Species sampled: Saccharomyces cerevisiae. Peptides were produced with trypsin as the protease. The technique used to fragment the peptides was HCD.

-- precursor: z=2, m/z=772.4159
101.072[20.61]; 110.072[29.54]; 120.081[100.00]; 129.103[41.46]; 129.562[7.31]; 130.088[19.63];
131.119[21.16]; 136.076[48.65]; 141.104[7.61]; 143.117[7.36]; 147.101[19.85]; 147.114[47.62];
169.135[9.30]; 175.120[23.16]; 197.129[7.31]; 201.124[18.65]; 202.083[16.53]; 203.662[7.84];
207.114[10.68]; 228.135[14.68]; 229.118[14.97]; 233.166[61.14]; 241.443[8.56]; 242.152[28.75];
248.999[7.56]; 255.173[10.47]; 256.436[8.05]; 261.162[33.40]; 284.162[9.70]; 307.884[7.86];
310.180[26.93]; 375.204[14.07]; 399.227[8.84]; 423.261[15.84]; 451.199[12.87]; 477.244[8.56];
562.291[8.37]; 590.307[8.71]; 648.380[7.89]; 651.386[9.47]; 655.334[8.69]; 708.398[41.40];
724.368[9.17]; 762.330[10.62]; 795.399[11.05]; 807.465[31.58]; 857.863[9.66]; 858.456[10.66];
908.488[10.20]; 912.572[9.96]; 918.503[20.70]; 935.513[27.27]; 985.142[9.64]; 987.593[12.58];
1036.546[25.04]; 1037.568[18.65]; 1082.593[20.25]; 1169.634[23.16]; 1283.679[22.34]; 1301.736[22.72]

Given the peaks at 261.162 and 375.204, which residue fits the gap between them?
A gap of 114.042 fits asparagine (N), residue mass 114.043.

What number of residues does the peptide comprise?
Peptide length = 13 residues.

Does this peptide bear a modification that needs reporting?
No, there is none to report.

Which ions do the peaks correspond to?
y1 +K 147.114; y2 +Y 310.180; y3 +L 423.261; y5 +EV 651.386; y6 +G 708.398; y7 +V 807.465; y8 +Q 935.513; y9 +F 1082.593; y10 +S 1169.634; y11 +N 1283.679; b2 +LF 261.162; b3 +N 375.204; y1-H2O 129.103; y1-NH3 130.088; y8-NH3 918.503; a2 233.166; internal EV-CO 201.124; internal NS 202.083; internal QV 228.135; internal EV 229.118; internal GEVL 399.227; imm. Q 101.072; imm. F 120.081; imm. Y 136.076

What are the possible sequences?
LFNSFQVGEVLYK (prob. 99%)

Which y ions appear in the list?
y1, y2, y3, y5, y6, y7, y8, y9, y10 and y11.

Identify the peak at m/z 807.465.
m/z 807.465: y7, the last 7 residues (VGEVLYK), charge 1+.

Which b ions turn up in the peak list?
b2 and b3.